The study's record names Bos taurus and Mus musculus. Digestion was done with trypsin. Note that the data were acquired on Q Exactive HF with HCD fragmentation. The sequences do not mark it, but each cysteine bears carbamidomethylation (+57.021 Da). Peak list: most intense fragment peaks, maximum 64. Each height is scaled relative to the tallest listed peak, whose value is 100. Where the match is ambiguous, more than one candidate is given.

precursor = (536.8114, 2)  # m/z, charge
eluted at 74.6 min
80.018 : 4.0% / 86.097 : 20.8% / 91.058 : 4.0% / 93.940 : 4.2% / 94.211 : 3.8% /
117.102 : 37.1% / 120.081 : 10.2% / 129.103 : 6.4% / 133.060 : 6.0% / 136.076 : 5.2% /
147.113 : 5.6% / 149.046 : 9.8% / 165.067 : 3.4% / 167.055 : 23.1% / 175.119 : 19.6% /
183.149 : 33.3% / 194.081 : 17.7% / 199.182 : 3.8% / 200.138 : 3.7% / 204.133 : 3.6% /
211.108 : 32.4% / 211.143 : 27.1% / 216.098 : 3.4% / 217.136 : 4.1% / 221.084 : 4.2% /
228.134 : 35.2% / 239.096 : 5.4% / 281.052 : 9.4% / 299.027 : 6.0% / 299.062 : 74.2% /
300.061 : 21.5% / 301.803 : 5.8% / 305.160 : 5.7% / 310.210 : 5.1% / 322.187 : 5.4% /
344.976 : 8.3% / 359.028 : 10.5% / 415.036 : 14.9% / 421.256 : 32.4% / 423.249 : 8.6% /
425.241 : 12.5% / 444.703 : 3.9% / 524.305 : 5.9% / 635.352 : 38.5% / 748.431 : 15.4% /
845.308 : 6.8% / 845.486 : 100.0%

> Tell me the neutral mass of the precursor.
From (m/z − 1.00728) × 2 we get 1071.608 Da.

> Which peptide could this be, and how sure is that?
VQPLVDVFR - very strong, 99%

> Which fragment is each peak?
86.097: immonium L/I, 120.081: immonium F, 175.119: y1, 183.149: internal PL-CO, 200.138: a2, 211.108: b2-NH3, 211.143: internal PL, 228.134: b2, 305.160: y2-NH3, 310.210: internal PLV, 322.187: y2, 421.256: y3, 423.249: y7^2, 425.241: internal PLVD, 524.305: internal PLVDV, 635.352: y5, 748.431: y6, 845.486: y7

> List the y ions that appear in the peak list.
y1, y2, y3, y5, y6 and y7.

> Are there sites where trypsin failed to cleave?
Count: 0.

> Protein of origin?
Tudor domain-containing protein 7 (Tdrd7, Q8K1H1, Mus musculus), residues 993 to 1001.